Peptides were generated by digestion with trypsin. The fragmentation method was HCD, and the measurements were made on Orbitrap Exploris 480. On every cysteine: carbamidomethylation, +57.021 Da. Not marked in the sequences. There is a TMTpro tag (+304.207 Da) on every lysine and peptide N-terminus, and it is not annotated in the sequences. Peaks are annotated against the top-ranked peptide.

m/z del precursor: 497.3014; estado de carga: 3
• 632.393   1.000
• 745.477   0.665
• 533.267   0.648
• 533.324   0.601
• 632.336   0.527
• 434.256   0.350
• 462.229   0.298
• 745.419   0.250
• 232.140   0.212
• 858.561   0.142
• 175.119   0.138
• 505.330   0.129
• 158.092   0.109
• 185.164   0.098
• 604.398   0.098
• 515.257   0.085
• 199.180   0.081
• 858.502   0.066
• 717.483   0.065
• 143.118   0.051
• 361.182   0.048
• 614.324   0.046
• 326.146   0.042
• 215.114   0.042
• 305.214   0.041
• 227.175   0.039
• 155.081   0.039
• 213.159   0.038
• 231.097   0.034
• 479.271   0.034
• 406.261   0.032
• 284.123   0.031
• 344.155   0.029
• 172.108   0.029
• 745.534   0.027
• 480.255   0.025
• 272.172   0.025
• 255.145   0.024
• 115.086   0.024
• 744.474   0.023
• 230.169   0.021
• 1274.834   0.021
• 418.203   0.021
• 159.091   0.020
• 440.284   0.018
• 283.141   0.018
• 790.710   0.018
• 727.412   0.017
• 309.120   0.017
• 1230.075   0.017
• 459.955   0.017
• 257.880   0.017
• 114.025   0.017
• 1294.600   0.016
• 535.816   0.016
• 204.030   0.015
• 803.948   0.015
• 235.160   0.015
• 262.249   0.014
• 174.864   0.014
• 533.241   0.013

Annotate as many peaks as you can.
175.12: y1
232.14: y2
361.18: y3
462.23: y4
533.27: y5
632.34: y6
745.42: y7
858.50: y8
434.26: b1
533.32: b2
632.39: b3
745.48: b4
858.56: b5
158.09: y1-NH3
215.11: y2-NH3
344.16: y3-NH3
515.26: y5-H2O
614.32: y6-H2O
727.41: y7-H2O
406.26: a1
505.33: a2
604.40: a3
717.48: a4
185.16: internal VL-CO
199.18: internal LL-CO
213.16: internal VL
227.18: internal LL
231.10: internal TE
305.21: intact tag

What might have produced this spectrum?
EVVLLVATEGR
Match confidence: confident
Next best: none close

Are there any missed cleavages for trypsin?
None present.